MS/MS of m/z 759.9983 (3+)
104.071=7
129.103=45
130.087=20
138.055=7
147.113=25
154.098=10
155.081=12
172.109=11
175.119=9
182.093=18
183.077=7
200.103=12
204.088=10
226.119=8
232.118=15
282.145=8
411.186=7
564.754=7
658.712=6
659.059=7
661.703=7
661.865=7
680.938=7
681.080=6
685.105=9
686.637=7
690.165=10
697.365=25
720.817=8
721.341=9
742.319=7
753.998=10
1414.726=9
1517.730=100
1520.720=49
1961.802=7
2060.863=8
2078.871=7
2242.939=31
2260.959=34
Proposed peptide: QAVEMKNDKSEEEQSSSSVK with a calcium ion in place of two protons (+37.947 Da) (unlocalised)
Posterior probability: 40%
Measured neutral mass: 2276.973 Da
Marked peaks: 147.113 -> y1 | 2078.871 -> y18 | 200.103 -> b2 | 129.103 -> y1-H2O | 130.087 -> y1-NH3 | 1961.802 -> y17-H2O | 2060.863 -> y18-H2O | 182.093 -> b2-H2O | 183.077 -> b2-NH3 | 282.145 -> b3-NH3 | 411.186 -> b4-NH3 | 172.109 -> a2 | 753.998 -> precursor-H2O+++

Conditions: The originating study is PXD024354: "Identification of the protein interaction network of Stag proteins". Source species: Homo sapiens. The study maps chromatin-bound STAG1 (SA1) interaction partners in HCT116 cells with and without acute auxin-induced RAD21 (cohesin) degradation. SA1 immunoprecipitations from untreated, auxin-treated, control siRNA and SA1 siRNA cells, plus IgG mock pulldowns, were compared by label-free quantification in three biological replicates. Sample details: strain: HCT116 RAD21-mAID-mClover OsTIR1; material: chromatin-bound protein immunoprecipitate. Digestion: trypsin. Acquisition was done on Q Exactive. Peaks come from MaxQuant's processed lists, in which most multiply charged fragments are given as 1+.